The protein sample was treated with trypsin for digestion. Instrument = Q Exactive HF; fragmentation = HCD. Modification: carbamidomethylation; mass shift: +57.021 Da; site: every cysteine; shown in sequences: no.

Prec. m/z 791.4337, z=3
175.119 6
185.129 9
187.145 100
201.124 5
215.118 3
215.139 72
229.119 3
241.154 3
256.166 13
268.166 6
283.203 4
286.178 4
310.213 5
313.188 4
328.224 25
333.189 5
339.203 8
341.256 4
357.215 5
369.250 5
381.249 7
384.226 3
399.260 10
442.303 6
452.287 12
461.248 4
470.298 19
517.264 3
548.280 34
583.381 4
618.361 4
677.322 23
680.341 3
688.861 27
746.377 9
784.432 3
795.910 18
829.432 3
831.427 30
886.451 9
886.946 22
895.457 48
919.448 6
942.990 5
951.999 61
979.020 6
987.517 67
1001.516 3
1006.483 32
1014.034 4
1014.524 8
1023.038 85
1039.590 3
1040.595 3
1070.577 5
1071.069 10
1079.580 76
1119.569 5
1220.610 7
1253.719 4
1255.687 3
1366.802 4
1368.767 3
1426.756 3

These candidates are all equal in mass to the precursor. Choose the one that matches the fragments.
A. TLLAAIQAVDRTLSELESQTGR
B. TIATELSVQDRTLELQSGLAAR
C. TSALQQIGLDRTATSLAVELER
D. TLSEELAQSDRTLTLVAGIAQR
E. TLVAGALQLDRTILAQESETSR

Best fit: A
b and y ions that find a matching peak: 26 for A, 4 for B, 1 for C, 3 for D and 3 for E.

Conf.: 99%
Peaks accounted for:
175.119	y1
333.189	y3
461.248	y4
548.280	y5
677.322	y6
919.448	y8
1006.483	y9
1119.569	y10
1220.610	y11
688.861	y12^2
746.377	y13^2
795.910	y14^2
831.427	y15^2
895.457	y16^2
951.999	y17^2
987.517	y18^2
1023.038	y19^2
1079.580	y20^2
215.139	b2
328.224	b3
399.260	b4
470.298	b5
583.381	b6
1253.719	b12
1366.802	b13
1071.069	b20^2
680.341	y12-17^2
886.451	y16-18^2
886.946	y16-17^2
942.990	y17-18^2
1014.034	y19-18^2
1014.524	y19-17^2
1070.577	y20-18^2
310.213	b3-18
381.249	b4-18
452.287	b5-18
618.361	b12-18^2
187.145	a2
442.303	a5
185.129	int. LA
201.124	int. LS
256.166	int. LAA
313.188	int. AIQ
369.250	int. LLAA
384.226	int. AAIQ